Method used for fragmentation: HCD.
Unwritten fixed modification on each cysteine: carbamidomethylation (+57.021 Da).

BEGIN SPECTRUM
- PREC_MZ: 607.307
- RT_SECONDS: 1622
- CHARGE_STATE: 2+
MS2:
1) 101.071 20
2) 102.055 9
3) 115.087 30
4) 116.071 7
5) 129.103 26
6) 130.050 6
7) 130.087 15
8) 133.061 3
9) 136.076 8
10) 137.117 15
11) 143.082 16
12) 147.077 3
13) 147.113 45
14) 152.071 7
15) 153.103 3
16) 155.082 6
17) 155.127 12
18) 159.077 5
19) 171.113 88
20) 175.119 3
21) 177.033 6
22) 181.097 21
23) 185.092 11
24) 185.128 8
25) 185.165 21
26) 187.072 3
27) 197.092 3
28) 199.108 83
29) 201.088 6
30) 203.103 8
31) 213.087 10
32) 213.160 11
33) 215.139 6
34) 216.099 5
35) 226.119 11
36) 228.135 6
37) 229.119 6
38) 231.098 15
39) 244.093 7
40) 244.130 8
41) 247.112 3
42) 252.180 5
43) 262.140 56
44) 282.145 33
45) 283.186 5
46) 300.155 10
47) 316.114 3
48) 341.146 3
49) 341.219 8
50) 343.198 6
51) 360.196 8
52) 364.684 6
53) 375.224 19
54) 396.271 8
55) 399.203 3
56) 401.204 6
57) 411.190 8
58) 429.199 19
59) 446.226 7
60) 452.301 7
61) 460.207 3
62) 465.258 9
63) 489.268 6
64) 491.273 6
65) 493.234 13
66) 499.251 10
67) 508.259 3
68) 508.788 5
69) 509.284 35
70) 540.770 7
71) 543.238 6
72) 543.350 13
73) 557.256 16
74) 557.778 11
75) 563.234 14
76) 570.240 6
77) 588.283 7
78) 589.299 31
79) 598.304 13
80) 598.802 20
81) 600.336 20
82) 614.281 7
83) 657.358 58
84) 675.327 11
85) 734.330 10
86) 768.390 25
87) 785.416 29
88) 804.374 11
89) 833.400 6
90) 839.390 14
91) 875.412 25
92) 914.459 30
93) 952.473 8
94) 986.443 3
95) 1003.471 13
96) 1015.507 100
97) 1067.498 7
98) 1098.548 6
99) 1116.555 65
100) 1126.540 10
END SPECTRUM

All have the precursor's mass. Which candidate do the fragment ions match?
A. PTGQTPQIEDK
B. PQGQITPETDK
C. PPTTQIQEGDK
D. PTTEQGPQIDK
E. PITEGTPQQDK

Choose D, PTTEQGPQIDK. Matched b and y ions by option: 8 for A, 6 for B, 5 for C, 18 for D and 6 for E.

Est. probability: 0.99
Peaks accounted for:
| m/z | ion |
|---|---|
| 101.071 | imm Q |
| 102.055 | imm E |
| 129.103 | y1-18 |
| 130.087 | y1-17 |
| 147.113 | y1 |
| 155.082 | int GP |
| 171.113 | a2 |
| 181.097 | b2-18 |
| 185.092 | int TT-18 |
| 199.108 | b2 |
| 203.103 | int TT |
| 213.087 | int TE-18 |
| 226.119 | int PQ |
| 229.119 | int ID |
| 231.098 | int TE |
| 244.130 | y2-18 |
| 262.140 | y2 |
| 282.145 | b3-18 |
| 300.155 | b3 |
| 375.224 | y3 |
| 401.204 | a4 |
| 411.190 | b4-18 |
| 429.199 | b4 |
| 460.207 | int TTEQ |
| 499.251 | y9-18(2+) |
| 508.259 | y9(2+) |
| 557.256 | b5 |
| 598.304 | prec-18(2+) |
| 600.336 | y5 |
| 614.281 | b6 |
| 657.358 | y6 |
| 768.390 | y7-17 |
| 785.416 | y7 |
| 839.390 | b8 |
| 914.459 | y8 |
| 952.473 | b9 |
| 1015.507 | y9 |
| 1067.498 | b10 |
| 1098.548 | y10-18 |
| 1116.555 | y10 |